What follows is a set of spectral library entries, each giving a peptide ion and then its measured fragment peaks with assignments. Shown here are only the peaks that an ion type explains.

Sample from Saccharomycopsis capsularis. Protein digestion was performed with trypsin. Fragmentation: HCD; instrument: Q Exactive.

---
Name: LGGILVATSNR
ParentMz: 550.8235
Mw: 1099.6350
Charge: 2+
productMz: [112.09, 158.09, 175.12, 185.16, 199.18, 200.14, 213.16, 227.18, 228.13, 313.22, 323.21, 341.22, 454.30, 460.21, 477.24, 531.25, 548.28, 647.35, 760.43, 873.51]
RelativeIntensity: [2, 5, 21, 6, 7, 10, 5, 6, 100, 3, 2, 40, 2, 2, 23, 3, 55, 58, 32, 15]
ann: ["R-17 immonium", "y1-17", "y1", "internal LV-28", "internal IL-28", "a3", "internal LV", "internal IL", "b3", "a4", "b4-18", "b4", "b5", "y4-17", "y4", "y5-17", "y5", "y6", "y7", "y8"]
Match confidence: 0.99